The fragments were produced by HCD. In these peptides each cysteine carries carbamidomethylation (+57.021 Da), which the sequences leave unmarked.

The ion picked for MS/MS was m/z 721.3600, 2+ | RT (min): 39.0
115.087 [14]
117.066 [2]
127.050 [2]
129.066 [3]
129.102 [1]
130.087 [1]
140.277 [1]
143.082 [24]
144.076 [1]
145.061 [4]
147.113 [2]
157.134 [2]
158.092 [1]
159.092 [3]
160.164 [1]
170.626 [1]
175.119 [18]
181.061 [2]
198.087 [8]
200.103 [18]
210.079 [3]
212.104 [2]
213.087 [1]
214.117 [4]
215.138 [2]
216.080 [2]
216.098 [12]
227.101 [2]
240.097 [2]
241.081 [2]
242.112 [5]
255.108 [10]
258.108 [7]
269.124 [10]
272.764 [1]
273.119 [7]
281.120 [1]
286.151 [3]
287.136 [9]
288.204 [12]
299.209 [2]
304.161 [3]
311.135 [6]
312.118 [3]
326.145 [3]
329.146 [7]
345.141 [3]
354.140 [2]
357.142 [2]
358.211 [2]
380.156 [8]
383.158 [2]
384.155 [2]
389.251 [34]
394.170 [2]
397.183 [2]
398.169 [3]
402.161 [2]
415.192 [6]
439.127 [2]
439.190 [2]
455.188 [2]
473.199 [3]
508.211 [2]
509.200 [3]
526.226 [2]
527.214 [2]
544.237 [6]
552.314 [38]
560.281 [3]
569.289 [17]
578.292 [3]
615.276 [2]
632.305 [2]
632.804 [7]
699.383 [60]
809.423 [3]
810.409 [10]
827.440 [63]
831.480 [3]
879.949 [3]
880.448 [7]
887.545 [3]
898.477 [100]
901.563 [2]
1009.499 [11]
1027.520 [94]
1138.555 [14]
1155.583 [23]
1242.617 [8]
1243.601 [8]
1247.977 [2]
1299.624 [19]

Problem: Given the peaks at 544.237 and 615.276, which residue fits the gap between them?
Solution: Delta = 71.039; match: alanine (A) (residue mass 71.037).

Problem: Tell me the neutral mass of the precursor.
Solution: 1440.705 Da, where the mass equals 2 times (m/z − 1.00728).

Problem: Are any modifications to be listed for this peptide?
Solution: Negative.

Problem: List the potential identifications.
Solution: AAGSQEAQFYTLR
Conf.: 0.99

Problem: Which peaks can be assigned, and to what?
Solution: 115.087 is a2, 117.066 is int GS-CO, 127.050 is int GS-H2O, 129.066 is int AG, 143.082 is b2, 145.061 is int GS, 158.092 is y1-NH3, 175.119 is y1, 198.087 is int SQ-H2O, 200.103 is b3, 215.138 is int TL, 216.098 is int SQ, 240.097 is int QE-H2O, 255.108 is int GSQ-H2O, 258.108 is int QE, 269.124 is b4-H2O, 273.119 is int GSQ, 287.136 is b4, 288.204 is y2, 311.135 is int QEA-H2O, 329.146 is int QEA, 345.141 is int SQE, 389.251 is y3, 397.183 is b5-H2O, 398.169 is b5-NH3, 402.161 is int GSQE, 415.192 is b5, 526.226 is b6-H2O, 527.214 is b6-NH3, 544.237 is b6, 552.314 is y4, 569.289 is y9-H2O²⁺, 578.292 is y9²⁺, 615.276 is b7, 699.383 is y5, 809.423 is y6-H2O, 810.409 is y6-NH3, 827.440 is y6, 898.477 is y7, 1027.520 is y8, 1138.555 is y9-NH3, 1155.583 is y9, 1242.617 is y10, 1299.624 is y11

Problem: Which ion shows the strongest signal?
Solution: The signal at m/z 898.477 corresponds to y7, namely the last 7 residues (AQFYTLR), charge 1+.

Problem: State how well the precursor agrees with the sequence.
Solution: Compared with the calculated m/z (721.3571), the error amounts to +4.0 ppm.